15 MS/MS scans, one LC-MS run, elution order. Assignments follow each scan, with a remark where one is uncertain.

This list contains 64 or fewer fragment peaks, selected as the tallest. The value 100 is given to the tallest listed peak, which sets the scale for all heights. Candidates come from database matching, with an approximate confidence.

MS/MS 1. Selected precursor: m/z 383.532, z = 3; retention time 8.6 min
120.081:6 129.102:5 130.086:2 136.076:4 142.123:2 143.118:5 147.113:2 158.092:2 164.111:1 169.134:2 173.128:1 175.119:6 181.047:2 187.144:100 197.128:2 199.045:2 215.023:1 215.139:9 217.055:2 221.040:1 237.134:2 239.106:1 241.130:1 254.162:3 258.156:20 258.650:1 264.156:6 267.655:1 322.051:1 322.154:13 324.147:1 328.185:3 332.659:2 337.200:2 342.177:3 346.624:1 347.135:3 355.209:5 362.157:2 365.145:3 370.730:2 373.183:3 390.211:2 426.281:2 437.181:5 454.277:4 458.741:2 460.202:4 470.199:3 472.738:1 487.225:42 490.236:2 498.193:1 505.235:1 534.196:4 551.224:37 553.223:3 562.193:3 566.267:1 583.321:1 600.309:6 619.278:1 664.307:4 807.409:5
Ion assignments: b2-NH3 at 237.134, b2 at 254.162, b3-H2O at 337.200, y3 at 342.177, b3 at 355.209, a4 at 426.281, b4 at 454.277, b8++ at 472.738, y5 at 566.267, b5 at 583.321, b7 at 807.409
First choice: RPTVESHHVS
Probability: 85%
Other possibilities: anything else, probability 15%

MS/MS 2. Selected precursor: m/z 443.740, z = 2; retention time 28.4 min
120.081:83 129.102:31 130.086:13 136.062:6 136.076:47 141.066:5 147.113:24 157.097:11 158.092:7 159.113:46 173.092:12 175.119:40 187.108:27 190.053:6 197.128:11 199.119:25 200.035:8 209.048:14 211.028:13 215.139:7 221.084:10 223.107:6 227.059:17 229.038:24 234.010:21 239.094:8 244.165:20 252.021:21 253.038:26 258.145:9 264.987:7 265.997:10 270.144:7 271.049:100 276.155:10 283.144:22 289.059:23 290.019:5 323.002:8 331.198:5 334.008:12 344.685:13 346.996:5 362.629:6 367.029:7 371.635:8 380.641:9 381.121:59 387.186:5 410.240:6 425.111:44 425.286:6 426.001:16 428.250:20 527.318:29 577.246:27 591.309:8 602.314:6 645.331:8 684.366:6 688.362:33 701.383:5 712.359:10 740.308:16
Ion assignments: no ion series assigned
First choice: not identified

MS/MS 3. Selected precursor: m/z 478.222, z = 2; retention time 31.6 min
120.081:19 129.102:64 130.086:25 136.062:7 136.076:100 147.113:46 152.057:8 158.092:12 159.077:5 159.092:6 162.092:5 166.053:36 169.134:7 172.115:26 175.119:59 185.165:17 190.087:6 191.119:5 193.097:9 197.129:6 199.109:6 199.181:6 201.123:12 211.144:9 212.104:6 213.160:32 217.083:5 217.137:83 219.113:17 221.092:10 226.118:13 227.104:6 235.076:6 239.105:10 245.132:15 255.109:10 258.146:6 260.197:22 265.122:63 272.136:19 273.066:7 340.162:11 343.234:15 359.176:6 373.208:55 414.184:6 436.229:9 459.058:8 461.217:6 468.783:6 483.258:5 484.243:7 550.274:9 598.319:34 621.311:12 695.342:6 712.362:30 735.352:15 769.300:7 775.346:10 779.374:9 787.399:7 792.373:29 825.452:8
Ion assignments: imm Y at 136.076, y1-NH3 at 158.092, imm W at 159.092, y1 at 175.119, a2 at 193.097, b2 at 221.092, y3 at 436.229, y4 at 550.274, y5 at 621.311, y6 at 735.352, y7-NH3 at 775.346, y7 at 792.373
First choice: YGNANAW[Trp->Kynurenin]R
Probability: 90%

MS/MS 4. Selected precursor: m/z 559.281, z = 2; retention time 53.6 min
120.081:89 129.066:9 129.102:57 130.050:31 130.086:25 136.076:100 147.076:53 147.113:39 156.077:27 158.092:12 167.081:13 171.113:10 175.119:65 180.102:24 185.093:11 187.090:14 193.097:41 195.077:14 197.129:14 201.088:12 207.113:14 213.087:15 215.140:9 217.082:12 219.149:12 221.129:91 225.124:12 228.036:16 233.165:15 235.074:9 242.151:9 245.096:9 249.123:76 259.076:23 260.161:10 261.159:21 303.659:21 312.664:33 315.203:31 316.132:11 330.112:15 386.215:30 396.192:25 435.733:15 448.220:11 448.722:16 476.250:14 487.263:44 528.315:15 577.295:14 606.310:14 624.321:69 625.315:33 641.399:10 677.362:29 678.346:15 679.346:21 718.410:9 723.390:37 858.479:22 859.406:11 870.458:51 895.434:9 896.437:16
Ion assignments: y1-H2O at 129.102, y1-NH3 at 130.086, y1 at 147.113, b2-CH4SO at 213.087, b2-H2O at 259.076, y2 at 261.159, b3-H2O at 330.112, y5 at 528.315, y6 at 641.399
First choice: EM[Oxidation]AELGPLNK
Probability: 75%
Other possibilities: anything else, probability 25%

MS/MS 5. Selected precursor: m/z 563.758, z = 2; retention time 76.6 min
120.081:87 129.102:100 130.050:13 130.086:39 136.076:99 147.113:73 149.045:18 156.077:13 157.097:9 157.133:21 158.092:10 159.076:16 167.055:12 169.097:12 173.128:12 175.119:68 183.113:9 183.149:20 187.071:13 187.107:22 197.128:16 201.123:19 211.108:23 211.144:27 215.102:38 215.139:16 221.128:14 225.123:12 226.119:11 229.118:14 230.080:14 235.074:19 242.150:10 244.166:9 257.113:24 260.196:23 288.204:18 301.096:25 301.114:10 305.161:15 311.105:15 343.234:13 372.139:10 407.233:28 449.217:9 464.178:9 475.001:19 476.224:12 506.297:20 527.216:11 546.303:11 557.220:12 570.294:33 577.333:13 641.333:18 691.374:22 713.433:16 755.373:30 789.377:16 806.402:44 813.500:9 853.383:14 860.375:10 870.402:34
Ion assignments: y1-H2O at 129.102, a1 at 130.050, y1-NH3 at 130.086, imm Y at 136.076, y1 at 147.113, a2 at 229.118, b2 at 257.113, y2 at 260.196, internal-DNA at 301.114, y3-CH4SO at 343.234, b3 at 372.139, y3 at 407.233, internal-DNAY at 464.178, y4-CH4SO at 506.297, b5 at 557.220, y4 at 570.294, y5-CH4SO at 577.333, y5 at 641.333, y6-CH4SO at 691.374, y6 at 755.373, y7-CH4SO at 806.402, y7 at 870.402
First choice: [Acetyl]-DVDNAYM[Oxidation]IK
Probability: 85%
Other possibilities: anything else, probability 15%

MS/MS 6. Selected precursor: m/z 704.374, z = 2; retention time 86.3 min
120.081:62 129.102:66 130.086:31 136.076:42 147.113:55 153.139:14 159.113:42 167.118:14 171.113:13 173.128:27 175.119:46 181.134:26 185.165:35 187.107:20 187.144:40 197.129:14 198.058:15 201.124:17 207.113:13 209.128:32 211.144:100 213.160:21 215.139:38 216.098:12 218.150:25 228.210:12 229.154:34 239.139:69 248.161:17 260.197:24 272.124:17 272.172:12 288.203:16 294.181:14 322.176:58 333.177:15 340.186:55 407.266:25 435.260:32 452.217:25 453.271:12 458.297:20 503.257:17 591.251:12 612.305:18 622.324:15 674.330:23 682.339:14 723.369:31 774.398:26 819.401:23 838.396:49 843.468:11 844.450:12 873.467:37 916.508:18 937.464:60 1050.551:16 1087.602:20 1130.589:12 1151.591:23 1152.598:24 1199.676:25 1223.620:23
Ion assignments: y1-H2O at 129.102, y1-NH3 at 130.086, y1 at 147.113, a2 at 185.165, b2 at 213.160, y2 at 260.197, y8 at 916.508, y10-CH4SO at 1130.589
First choice: LVMM[Oxidation]EQIAQSLK at M+1
Probability: 55%
Other possibilities: LVM[Oxidation]MEQIAQSLK at M+1, probability 10%; anything else, probability 35%
Too few site-determining ions to place the modification firmly.

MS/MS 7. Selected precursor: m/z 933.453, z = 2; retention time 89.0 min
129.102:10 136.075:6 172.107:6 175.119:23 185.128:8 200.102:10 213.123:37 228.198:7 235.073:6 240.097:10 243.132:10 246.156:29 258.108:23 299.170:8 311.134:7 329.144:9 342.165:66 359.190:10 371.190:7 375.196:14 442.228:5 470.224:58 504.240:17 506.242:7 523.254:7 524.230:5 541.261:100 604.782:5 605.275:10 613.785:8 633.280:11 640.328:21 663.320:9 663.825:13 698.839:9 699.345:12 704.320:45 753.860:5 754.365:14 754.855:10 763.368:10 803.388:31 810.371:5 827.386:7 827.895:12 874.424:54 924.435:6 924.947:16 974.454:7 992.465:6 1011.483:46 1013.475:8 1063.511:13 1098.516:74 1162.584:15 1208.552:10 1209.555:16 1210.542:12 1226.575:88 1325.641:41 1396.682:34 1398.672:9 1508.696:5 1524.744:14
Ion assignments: internal-QA-CO at 172.107, y1 at 175.119, a2 at 185.128, internal-QA at 200.102, b2 at 213.123, internal-EQ-H2O at 240.097, internal-IE at 243.132, y2 at 246.156, internal-EQ at 258.108, internal-QAV at 299.170, internal-EQA-H2O at 311.134, internal-EQA at 329.144, b3 at 342.165, internal-IEQ at 371.190, y3 at 375.196, a4 at 442.228, b4 at 470.224, y4 at 504.240, y9++ at 506.242, b5-H2O at 523.254, b5-NH3 at 524.230, b5 at 541.261, y11-H2O++ at 604.782, y11-NH3++ at 605.275, y11++ at 613.785, y5 at 633.280, b6 at 640.328, y12++ at 663.320, y12++ M+1 at 663.825, y13++ at 698.839, y13++ M+1 at 699.345, y6 at 704.320, y14-H2O++ at 753.860, y14-NH3++ at 754.365, y7 at 803.388, y15++ at 827.386, y15++ M+1 at 827.895, y8 at 874.424, precursor-NH3++ at 924.947, y9 at 1011.483, b10 at 1063.511, y10 at 1098.516, b11 at 1162.584, y11-H2O at 1208.552, y11-NH3 at 1209.555, y11 at 1226.575, y12 at 1325.641, y13 at 1396.682, y14 at 1524.744
First choice: [Acetyl]-GIEQAVQSHAVAEEEAR
Probability: 85%
Other possibilities: anything else, probability 15%

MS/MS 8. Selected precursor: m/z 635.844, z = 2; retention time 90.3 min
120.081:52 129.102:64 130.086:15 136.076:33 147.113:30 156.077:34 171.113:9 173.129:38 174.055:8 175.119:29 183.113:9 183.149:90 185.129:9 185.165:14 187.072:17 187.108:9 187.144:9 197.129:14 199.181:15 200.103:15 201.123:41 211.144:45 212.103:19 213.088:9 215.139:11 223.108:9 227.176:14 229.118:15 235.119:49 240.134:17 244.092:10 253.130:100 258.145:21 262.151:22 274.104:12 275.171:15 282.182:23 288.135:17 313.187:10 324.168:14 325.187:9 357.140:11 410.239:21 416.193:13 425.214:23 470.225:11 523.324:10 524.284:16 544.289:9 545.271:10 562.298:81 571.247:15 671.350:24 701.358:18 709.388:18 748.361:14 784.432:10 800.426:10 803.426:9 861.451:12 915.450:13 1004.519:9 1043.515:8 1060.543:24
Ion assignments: y1-H2O at 129.102, y1-NH3 at 130.086, y1 at 147.113, a2 at 183.149, b2 at 211.144, y2-NH3 at 258.145, y2 at 275.171, b3 at 282.182, internal-LAQ at 313.187, b4 at 410.239, internal-PW[Trp->Kynurenin]Q at 416.193, b5 at 523.324, y4-H2O at 544.289, y4-NH3 at 545.271, y4 at 562.298, b7 at 709.388, y6 at 748.361, y7 at 861.451, y9-NH3 at 1043.515, y9 at 1060.543
First choice: PLAQLADPW[Trp->Kynurenin]QK
Probability: 90%

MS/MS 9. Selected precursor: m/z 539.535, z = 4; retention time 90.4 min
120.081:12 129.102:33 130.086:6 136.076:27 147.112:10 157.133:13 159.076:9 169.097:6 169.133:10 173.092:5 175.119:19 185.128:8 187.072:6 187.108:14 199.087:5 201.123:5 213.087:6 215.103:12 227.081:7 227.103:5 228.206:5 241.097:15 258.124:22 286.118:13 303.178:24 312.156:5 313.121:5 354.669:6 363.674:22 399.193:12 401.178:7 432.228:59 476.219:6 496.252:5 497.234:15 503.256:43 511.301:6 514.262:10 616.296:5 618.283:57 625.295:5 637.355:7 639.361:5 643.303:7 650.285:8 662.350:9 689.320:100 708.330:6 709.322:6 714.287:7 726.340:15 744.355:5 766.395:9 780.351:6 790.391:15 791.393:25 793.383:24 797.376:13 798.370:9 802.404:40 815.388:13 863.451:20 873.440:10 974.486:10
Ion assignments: y1-H2O at 129.102, y1-NH3 at 130.086, imm Y at 136.076, y1 at 147.112, y11++ at 662.350, b7-NH3 at 744.355, b8-NH3 at 815.388
First choice: YKPVDASALGLHDYHDIIK
Probability: 35%
Other possibilities: anything else, probability 65%

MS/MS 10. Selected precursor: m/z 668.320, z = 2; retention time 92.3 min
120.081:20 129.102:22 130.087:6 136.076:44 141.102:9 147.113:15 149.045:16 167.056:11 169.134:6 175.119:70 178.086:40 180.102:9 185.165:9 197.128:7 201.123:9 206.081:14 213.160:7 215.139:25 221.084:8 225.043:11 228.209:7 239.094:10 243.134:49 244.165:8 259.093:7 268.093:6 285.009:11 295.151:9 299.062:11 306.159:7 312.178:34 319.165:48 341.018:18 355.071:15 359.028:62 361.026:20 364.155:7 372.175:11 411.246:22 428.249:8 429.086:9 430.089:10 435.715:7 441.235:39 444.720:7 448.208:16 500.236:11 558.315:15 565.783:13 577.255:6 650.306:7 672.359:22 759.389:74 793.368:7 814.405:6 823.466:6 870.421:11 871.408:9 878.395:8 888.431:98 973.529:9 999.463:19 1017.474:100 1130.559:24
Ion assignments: imm F at 120.081, imm Y at 136.076, y1 at 175.119, a1 at 178.086, b1 at 206.081, internal-LE-CO at 215.139, internal-LE at 243.134, internal-EE at 259.093, y2-NH3 at 295.151, y2 at 312.178, b2 at 319.165, internal-LEE at 372.175, y3 at 411.246, y7-H2O++ at 435.715, y7++ at 444.720, b3 at 448.208, y8-H2O++ at 500.236, y4 at 558.315, y9++ at 565.783, b4 at 577.255, y5 at 672.359, y6 at 759.389, y7-H2O at 870.421, y7-NH3 at 871.408, y7 at 888.431, y8-H2O at 999.463, y8 at 1017.474, y9 at 1130.559
First choice: [Acetyl]-YLEESNFVHR
Probability: 90%

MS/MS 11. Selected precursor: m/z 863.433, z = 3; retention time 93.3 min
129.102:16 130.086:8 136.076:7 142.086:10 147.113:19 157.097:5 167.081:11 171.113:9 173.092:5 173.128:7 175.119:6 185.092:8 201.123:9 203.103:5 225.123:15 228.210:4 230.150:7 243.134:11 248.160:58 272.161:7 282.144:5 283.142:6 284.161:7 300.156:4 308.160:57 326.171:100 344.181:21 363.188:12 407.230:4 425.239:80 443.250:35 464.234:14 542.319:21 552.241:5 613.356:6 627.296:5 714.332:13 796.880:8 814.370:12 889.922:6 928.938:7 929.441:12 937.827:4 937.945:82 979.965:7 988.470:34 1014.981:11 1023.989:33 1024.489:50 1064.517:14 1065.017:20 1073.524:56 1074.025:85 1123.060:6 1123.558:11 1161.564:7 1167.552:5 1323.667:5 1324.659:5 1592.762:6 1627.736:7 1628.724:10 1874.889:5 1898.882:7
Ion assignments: y1-H2O at 129.102, y1-NH3 at 130.086, imm Y at 136.076, b1 at 142.086, y1 at 147.113, internal-VA at 171.113, y3-H2O++ at 173.092, internal-TV-CO at 173.128, internal-TT-H2O at 185.092, internal-TV at 201.123, internal-TT at 203.103, b2-H2O at 225.123, y2-H2O at 230.150, b2 at 243.134, y2 at 248.160, internal-VAT at 272.161, internal-PGQ at 283.142, b3-H2O at 326.171, b3 at 344.181, y3 at 363.188, b4-H2O at 425.239, b4 at 443.250, y4 at 464.234, b5 at 542.319, internal-PGQGPD at 552.241, b6 at 613.356, y5 at 627.296, y6 at 714.332, y14++ at 796.880, y17-H2O++ at 928.938, y17-NH3++ at 929.441, y17++ at 937.945, y18-NH3++ at 979.965, y18++ at 988.470, y19-H2O++ at 1014.981, y19++ at 1023.989, y19++ M+1 at 1024.489, y20-H2O++ at 1064.517, y20-NH3++ at 1065.017, y20++ at 1073.524, y20++ M+1 at 1074.025, y21++ at 1123.060, y21++ M+1 at 1123.558, y10 at 1167.552, y14 at 1592.762, y17 at 1874.889
First choice: [Acetyl]-VTTVVATPGQGPDRPQEVSYTDTK
Probability: 90%

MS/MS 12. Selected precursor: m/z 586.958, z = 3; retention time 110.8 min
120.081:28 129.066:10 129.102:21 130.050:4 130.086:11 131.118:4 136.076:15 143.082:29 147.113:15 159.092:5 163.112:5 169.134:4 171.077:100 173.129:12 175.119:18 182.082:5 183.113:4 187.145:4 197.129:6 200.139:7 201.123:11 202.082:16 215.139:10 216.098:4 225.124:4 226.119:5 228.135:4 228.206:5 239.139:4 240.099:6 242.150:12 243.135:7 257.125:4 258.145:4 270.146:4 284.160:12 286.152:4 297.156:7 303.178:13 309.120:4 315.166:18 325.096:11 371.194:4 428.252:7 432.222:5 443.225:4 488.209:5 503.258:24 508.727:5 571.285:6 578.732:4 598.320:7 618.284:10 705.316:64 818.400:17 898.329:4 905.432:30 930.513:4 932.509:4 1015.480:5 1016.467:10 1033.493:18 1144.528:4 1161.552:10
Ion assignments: a1 at 143.082, b1 at 171.077, internal-IS-CO at 173.129, y1 at 175.119, internal-IS-H2O at 183.113, internal-NL-CO at 200.139, internal-IS at 201.123, internal-SN at 202.082, internal-QS at 216.098, internal-NL at 228.135, internal-LQ at 242.150, internal-QQ at 257.125, b2 at 284.160, y2-NH3 at 286.152, internal-ISN-H2O at 297.156, y2 at 303.178, internal-ISN at 315.166, b3 at 371.194, internal-ISNL at 428.252, y3 at 432.222, internal-SNLQ at 443.225, y4 at 503.258, b5 at 598.320, y5 at 618.284, y6 at 705.316, y7 at 818.400, y8 at 905.432, y9-H2O at 1015.480, y9-NH3 at 1016.467, y9 at 1033.493, y10-NH3 at 1144.528, y10 at 1161.552
First choice: [Acetyl]-QISNLQQSISDAEQR
Probability: 85%
Other possibilities: anything else, probability 15%

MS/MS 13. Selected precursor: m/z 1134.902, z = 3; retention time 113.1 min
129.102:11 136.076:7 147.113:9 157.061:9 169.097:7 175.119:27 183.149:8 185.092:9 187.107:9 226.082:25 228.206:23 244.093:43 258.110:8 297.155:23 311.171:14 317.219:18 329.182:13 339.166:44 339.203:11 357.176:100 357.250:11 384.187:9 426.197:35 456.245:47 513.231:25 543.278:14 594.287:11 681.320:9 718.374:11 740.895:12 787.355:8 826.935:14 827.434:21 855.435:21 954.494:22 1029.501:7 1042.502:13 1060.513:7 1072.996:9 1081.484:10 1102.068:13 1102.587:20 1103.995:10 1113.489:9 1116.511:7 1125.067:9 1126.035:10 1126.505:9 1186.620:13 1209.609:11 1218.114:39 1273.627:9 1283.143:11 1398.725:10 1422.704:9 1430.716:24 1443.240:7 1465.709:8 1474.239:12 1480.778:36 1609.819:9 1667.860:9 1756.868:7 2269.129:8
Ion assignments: y1-H2O at 129.102, y1 at 147.113, b1 at 157.061, internal-PA at 169.097, internal-SP at 185.092, internal-VS at 187.107, b2-H2O at 226.082, b2 at 244.093, internal-QE at 258.110, internal-PAQ at 297.155, y3 at 317.219, a3 at 329.182, b3-H2O at 339.166, internal-PLQ at 339.203, b3 at 357.176, internal-SPAQ at 384.187, internal-PAQE at 426.197, b4 at 456.245, b5 at 543.278, internal-PAQEPA at 594.287, y7 at 718.374, y14++ at 740.895, y8 at 855.435, y9 at 954.494, y21-H2O++ at 1125.067, y23-NH3++ at 1209.609, y23++ at 1218.114, y24-H2O++ at 1273.627, y27++ at 1430.716, y28-NH3++ at 1465.709, y28++ at 1474.239, y14 at 1480.778, y15 at 1609.819, y16 at 1756.868
First choice: [Acetyl]-NSLVSPAQEPAPLQTAM[Oxidation]EPQTTVVHNATDGIK
Probability: 40%
Other possibilities: anything else, probability 60%

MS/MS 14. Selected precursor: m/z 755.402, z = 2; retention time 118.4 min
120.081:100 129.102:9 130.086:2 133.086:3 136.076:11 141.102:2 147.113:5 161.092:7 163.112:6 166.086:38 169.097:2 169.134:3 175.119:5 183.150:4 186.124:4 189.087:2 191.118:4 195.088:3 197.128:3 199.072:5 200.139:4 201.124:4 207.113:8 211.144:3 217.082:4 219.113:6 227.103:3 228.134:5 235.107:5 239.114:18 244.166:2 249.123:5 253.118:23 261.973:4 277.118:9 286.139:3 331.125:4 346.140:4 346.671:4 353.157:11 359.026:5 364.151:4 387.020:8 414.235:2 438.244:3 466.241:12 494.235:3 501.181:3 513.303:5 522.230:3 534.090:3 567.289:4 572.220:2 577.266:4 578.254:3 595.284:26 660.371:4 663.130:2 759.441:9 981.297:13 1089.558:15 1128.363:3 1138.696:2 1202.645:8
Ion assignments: imm F at 120.081, y2 at 161.092, b2-NH3 at 211.144, internal-VDA at 286.139, internal-GTGD at 331.125, b4 at 414.235, b5 at 513.303, b6 at 660.371, b7 at 759.441, b11 at 1089.558, b12 at 1202.645
First choice: KVDAVFVGTGDLFAA
Probability: 90%

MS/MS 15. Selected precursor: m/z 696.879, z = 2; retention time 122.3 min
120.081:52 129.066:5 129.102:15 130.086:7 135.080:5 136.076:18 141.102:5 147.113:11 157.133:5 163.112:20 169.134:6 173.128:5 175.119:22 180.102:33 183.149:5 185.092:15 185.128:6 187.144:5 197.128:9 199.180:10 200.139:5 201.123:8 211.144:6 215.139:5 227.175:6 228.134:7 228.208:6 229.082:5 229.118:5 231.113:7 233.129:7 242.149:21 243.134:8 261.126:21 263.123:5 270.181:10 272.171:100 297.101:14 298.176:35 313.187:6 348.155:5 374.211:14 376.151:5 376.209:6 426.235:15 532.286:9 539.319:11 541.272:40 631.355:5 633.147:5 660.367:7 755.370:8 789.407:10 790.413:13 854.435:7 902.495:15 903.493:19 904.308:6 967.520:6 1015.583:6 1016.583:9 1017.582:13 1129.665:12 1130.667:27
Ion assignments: y1 at 175.119, b2 at 185.092, a3 at 270.181, y2 at 272.171, b3 at 298.176, internal-ALQ at 313.187, b4 at 426.235, b5 at 539.319, y5 at 541.272, y7 at 755.370, y8 at 854.435, y9 at 967.520
First choice: [Acetyl]-AALQLVVDPGDPR
Probability: 90%

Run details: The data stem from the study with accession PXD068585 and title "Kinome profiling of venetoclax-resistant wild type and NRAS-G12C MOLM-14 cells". In terms of species, the sample is from Homo sapiens. Sample details: strain: MOLM-14; material: cells; genotype: NRAS G12C; extract: multiplexed kinase inhibitor bead enrichment. Cleavage enzyme: trypsin. Instrument used: Q Exactive HF. Fragmentation used: HCD.